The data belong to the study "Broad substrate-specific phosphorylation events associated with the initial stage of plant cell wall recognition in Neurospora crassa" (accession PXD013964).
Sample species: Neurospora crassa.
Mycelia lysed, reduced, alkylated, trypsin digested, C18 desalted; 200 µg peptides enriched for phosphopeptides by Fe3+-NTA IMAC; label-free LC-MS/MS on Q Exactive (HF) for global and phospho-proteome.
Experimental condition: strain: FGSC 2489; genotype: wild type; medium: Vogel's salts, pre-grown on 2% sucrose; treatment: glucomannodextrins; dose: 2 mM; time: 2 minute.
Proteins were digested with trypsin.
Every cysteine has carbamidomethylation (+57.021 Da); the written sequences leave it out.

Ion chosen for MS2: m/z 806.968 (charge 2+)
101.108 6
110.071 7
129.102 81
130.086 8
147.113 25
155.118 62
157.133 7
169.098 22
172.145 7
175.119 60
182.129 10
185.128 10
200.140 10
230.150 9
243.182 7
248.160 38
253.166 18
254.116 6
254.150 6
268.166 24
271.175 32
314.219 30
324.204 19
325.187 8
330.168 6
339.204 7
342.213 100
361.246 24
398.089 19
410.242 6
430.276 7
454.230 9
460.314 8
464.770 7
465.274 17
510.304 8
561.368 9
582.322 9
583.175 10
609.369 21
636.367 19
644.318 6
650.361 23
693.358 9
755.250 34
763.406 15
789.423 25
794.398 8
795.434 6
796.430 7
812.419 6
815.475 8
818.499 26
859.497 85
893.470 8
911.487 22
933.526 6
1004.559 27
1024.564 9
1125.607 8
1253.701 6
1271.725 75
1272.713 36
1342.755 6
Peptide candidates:
- KAAAPAVADKETVLTK (very strong, 99%)
Share of listed intensity explained: 58%; Cleavages seen: 12 of 15; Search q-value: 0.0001; From protein: Histone H1 (hH1, Q8J0U2); Residues: 180-195; Residues whose order the peaks leave open: K1-A2, P5-A6, K10-E11
Fragment annotation:
y1 147.113
y2 248.160
y3 361.246
y4 460.314
y5 561.368
y7 818.499
y8 933.526
y9 1004.559
y12 1271.725
y12++ 636.367
y13 1342.755
b2 200.140
b3 271.175
b4 342.213
b6 510.304
b7 609.369
b9 795.434
y1-H2O 129.102
y1-NH3 130.086
y2-H2O 230.150
y12-H2O 1253.701
b2-H2O 182.129
b3-H2O 253.166
b3-NH3 254.150
b4-H2O 324.204
b4-NH3 325.187
a1 101.108
a2 172.145
a3 243.182
a4 314.219
internal AP 169.098
internal PAV 268.166
internal ETV 330.168
internal APAV 339.204
internal PAVAD 454.230
internal PAVADK 582.322